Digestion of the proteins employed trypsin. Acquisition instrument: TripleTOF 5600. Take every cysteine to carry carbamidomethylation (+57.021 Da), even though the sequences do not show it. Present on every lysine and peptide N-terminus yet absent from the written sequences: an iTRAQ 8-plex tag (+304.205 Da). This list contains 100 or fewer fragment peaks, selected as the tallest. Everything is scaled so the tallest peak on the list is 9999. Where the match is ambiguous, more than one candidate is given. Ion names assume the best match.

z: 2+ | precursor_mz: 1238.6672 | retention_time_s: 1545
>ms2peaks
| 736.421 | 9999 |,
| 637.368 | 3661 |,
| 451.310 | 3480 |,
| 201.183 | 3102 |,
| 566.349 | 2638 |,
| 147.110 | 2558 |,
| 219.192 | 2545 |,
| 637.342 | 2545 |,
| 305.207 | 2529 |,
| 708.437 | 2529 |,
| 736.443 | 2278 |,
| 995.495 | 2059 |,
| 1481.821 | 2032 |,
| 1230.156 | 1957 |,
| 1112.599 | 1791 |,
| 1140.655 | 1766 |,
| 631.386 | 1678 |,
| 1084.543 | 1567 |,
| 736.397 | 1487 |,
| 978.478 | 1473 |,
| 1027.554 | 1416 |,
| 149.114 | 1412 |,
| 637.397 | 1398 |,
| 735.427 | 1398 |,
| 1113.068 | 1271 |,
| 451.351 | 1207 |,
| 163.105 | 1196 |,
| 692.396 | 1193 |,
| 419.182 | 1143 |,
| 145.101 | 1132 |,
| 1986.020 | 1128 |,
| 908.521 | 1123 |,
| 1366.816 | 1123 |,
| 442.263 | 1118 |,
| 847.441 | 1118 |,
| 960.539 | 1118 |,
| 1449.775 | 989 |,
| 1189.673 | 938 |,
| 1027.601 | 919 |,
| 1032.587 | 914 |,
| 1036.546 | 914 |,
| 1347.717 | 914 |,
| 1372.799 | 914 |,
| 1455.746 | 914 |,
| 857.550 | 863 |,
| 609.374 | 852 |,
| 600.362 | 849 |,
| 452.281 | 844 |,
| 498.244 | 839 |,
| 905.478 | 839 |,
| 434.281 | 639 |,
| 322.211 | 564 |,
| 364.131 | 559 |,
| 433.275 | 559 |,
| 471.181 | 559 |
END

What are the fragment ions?
451.310: y1
566.349: y2
995.495: y6
1449.775: y10
452.281: b1
637.368: b3
736.421: b4
1027.554: b7
1140.655: b8
1366.816: b10
1481.821: b11
978.478: y6-17
609.374: a3
708.437: a4
1230.156: precursor-17^2

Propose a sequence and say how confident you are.
FNAVPGHILIDQGEDDK (99%)